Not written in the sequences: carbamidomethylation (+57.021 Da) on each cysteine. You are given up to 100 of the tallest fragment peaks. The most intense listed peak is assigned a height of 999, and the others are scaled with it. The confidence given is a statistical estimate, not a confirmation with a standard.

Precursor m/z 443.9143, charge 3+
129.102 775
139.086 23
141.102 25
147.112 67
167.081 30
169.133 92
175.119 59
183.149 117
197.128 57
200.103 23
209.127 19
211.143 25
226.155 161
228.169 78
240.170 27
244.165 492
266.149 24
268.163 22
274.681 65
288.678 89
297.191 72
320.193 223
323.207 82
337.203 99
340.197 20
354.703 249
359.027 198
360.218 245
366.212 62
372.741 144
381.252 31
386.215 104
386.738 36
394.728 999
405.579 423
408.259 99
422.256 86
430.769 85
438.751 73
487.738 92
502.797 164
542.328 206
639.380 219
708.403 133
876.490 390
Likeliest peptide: KVKPAS(ph)PVAQPK, 99%
Formula: C57H101N16O18P; Precursor error: -0.5 ppm; Explained intensity: 52%; Bonds covered: 6 of 11; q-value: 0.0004; From protein: RNA-binding protein 33 (RBM33, Q96EV2); Location: 760-771; Protein's organism: Homo sapiens; Neutral mass: 1328.721 Da; Specificity: one end was not made by the enzyme; Residues the ladder does not order: K1-V2, P4-S6, V8-Q10
Assigned peaks:
- y1+, 147.112
- y2+, 244.165
- y5+, 542.328
- y6+, 639.380
- y6++, 320.193
- y9++, 487.738
- b2+, 228.169
- y1-H2O+, 129.102
- y2-H2O+, 226.155
- y7-H3PO4+, 708.403
- y7-H3PO4++, 354.703
- y9-H3PO4+, 876.490
- y9-H3PO4++, 438.751
- y10-H3PO4++, 502.797
- b2-NH3+, 211.143
- b6-H3PO4++, 297.191
- b9-H3PO4++, 430.769
- internal PVA, 268.163

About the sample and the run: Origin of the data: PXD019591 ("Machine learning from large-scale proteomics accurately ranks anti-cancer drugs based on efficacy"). The sample material stems from Homo sapiens. Sample conditions: material: cancer cell line. Proteins were subjected to digestion with trypsin. The measurements were made on Q Exactive Plus.